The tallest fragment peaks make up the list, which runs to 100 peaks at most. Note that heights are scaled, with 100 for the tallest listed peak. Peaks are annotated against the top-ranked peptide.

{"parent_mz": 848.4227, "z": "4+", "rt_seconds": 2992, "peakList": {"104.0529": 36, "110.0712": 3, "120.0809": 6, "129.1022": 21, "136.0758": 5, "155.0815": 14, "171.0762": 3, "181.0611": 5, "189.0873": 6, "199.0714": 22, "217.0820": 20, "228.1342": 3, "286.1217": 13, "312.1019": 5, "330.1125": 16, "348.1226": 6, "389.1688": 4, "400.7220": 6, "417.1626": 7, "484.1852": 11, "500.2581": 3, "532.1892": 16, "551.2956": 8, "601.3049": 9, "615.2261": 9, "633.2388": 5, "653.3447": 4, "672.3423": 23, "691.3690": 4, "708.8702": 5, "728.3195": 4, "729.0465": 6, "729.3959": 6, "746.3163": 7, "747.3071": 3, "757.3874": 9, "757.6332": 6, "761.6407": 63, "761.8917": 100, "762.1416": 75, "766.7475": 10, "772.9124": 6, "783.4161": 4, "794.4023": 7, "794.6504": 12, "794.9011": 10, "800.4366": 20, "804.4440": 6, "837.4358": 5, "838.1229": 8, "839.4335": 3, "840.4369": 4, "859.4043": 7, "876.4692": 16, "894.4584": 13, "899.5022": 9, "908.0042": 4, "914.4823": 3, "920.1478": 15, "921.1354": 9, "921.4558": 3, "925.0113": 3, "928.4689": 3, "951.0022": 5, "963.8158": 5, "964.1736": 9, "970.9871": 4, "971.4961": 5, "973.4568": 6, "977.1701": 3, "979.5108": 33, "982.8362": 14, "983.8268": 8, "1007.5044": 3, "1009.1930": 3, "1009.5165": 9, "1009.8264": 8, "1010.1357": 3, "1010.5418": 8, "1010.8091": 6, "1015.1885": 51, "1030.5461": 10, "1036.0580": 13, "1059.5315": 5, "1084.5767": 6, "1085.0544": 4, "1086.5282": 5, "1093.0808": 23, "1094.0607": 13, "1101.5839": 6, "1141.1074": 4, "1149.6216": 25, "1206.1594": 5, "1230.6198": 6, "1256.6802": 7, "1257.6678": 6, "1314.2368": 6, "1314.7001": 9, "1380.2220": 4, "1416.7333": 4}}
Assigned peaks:
ion	m/z
y(4)+	500.2581
y(5)+	601.3049
y(6)+	672.3423
y(7)+	800.4366
y(7)++	400.7220
y(8)+	899.5022
y(9)+	1030.5461
y(10)+	1101.5839
y(10)++	551.2956
y(11)+	1230.6198
y(13)+	1416.7333
y(13)++	708.8702
y(14)++	772.9124
y(15)++	837.4358
y(16)++	894.4584
y(17)++	951.0022
y(18)++	979.5108
y(18)+++	653.3447
y(19)++	1036.0580
y(20)++	1093.0808
y(20)+++	729.0465
y(21)++	1149.6216
y(21)+++	766.7475
y(22)++	1206.1594
y(22)+++	804.4440
y(23)++	1256.6802
y(23)+++	838.1229
y(24)+++	876.4692
y(25)+++	920.1478
y(26)+++	963.8158
y(27)+++	982.8362
y(28)+++	1015.1885
y(28)++++	761.6407
y(29)++++	794.4023
b(2)+	217.0820
b(3)+	348.1226
b(6)+	633.2388
y(7)-NH3+	783.4161
y(18)-NH3++	970.9871
y(21)-NH3++	1141.1074
b(2)-H2O+	199.0714
b(3)-H2O+	330.1125
b(5)-H2O+	484.1852
b(6)-H2O+	615.2261
a(2)+	189.0873
int PG	155.0815
int LN	228.1342
int MPG	286.1217
int MPGM	417.1626
int PGMMD	532.1892
imm M	104.0529
y(28)++++ M+1	761.8917
y(28)++++ M+2	762.1416
y(29)++++ M+1	794.6504
y(29)++++ M+2	794.9011
y(18)-NH3++ M+1	971.4961
Candidates:
1) ESMPGMMDTILNLGLNEKSVEAMVKATNNPR	almost certain
Calculated monoisotopic mass: 3389.6452 Da; Matched intensity: 77%; Cleavages seen: 25 of 30; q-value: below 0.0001; Protein: Pyruvate, phosphate dikinase (Amuc_1974, B2UNS1); Taxon: Akkermansia muciniphila; Neutral mass: 3389.662 Da; Stretches of unproven order: E1-S2, S19-V20, N28-R31

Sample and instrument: The sample under study is from Akkermansia muciniphila ATCC BAA-835. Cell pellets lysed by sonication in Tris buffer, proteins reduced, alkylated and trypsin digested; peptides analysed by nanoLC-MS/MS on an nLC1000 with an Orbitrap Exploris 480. Sample conditions: strain: MucT (ATCC BAA-835); material: cells; medium: basal medium; treatment: vehicle control; time: 21 h. enzyme=trypsin. Run on Orbitrap Exploris 480, fragmented with HCD.